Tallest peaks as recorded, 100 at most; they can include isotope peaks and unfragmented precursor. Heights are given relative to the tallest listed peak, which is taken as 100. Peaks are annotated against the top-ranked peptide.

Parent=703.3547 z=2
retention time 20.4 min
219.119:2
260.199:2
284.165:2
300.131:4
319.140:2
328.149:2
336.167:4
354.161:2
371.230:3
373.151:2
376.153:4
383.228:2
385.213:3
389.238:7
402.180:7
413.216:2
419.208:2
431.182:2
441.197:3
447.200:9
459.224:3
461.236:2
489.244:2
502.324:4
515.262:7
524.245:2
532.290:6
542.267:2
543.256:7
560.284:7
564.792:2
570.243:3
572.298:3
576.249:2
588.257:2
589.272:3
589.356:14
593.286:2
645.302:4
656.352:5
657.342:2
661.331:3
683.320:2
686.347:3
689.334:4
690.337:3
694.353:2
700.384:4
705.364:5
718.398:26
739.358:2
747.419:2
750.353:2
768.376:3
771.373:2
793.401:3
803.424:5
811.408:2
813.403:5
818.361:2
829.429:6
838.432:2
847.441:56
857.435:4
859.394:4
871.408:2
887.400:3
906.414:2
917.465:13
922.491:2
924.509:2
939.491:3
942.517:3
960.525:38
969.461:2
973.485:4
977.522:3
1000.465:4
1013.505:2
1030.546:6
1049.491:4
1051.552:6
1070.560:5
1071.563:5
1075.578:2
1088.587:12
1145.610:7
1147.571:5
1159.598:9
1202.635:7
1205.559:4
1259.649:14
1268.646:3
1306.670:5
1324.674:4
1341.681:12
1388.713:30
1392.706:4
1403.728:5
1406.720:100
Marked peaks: y(5) (656.35) | y(6) (803.42) | y(7) (917.47) | y(8) (1030.55) | y(9) (1159.60) | b(3) (376.15) | b(4) (489.24) | b(6) (750.35) | y(8)-NH3 (1013.51) | b(6)-CH4SO (686.35) | a(2) (219.12) | parent-H2O++ (694.35)
Match: M(ox)VEINFLC(cam)VHK
How sure: very likely, 90%
Theoretical neutral mass: 1404.6894 Da | Error: +3.9 ppm | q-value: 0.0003 | Neutral mass: 1404.695 Da | Order not fixed by the main ion series: M1-V2, L7-K11
Further peaks fit a co-eluting peptide: FGGGQLEESLELK/2 at m/z 703.86, with y(2) (260.20) | b(4) (319.14) | y(3) (389.24) | b(5) (447.20) | y(4) (502.32) | b(6) (560.28) | y(5) (589.36) | y(6) (718.40) | y(7) (847.44) | y(8) (960.53) | y(9) (1088.59) | y(10) (1145.61) | y(12) (1259.65)

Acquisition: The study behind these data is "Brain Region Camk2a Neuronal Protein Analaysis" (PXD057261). Organism of origin: Mus musculus. Camk2a+ excitatory neurons in mice were labelled in vivo with a cell-type-specific BONCAT tool (mutant PheRS expressed under Camk2a-Cre), brain regions were dissected, and labelled nascent proteins were enriched and analysed by LC-MS. These runs compare cortex from a BONCAT transgenic mouse with a wild-type background control to identify labelled neuronal proteins. Sample details: extract: BONCAT-labelled protein enrichment (DBCO beads). Proteolysis was carried out with trypsin. Tandem mass spectra were obtained on timsTOF Pro.